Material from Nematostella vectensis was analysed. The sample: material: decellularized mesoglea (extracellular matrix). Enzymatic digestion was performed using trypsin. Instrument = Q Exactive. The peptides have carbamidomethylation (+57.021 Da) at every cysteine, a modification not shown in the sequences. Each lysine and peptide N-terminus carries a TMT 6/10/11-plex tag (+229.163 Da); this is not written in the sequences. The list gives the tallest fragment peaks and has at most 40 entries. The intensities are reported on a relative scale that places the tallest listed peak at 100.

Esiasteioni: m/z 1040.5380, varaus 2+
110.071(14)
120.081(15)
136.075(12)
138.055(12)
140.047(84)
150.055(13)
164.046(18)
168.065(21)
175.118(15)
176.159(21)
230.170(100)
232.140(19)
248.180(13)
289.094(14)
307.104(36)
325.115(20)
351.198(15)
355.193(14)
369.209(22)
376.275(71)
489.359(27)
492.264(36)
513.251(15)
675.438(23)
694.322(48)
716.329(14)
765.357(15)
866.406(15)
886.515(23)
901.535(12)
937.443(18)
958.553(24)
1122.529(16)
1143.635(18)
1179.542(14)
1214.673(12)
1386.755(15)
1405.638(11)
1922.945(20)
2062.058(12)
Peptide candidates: {"FDSDATAGQGPEWLK": "confident"}
Chemical formula: C88[13C]8H144N20[15N]2O29 | Precursor mass error: -3.1 ppm | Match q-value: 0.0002 | From protein: Uncharacterized protein (NEMVEDRAFT_v1g83316, A7RJ61) | Position in protein: 249-263 | Protein's organism: Nematostella vectensis | Residues the ladder does not order: F1-D2, S3-D4, G8-Q9, P11-E12
Matched peaks:
110.071(14) (none)
120.081(15) (immonium F)
136.075(12) (none)
138.055(12) (none)
140.047(84) (none)
150.055(13) (none)
164.046(18) (none)
168.065(21) (none)
175.118(15) (none)
176.159(21) (none)
230.170(100) (tag ion)
232.140(19) (none)
248.180(13) (none)
289.094(14) (none)
307.104(36) (none)
325.115(20) (none)
351.198(15) (none)
355.193(14) (none)
369.209(22) (none)
376.275(71) (y1)
489.359(27) (y2)
492.264(36) (b2)
513.251(15) (none)
675.438(23) (y3)
694.322(48) (b4)
716.329(14) (none)
765.357(15) (b5)
866.406(15) (b6)
886.515(23) (none)
901.535(12) (y5)
937.443(18) (b7)
958.553(24) (y6)
1122.529(16) (b9)
1143.635(18) (y8)
1179.542(14) (b10)
1214.673(12) (y9)
1386.755(15) (y11)
1405.638(11) (b12)
1922.945(20) (none)
2062.058(12) (none)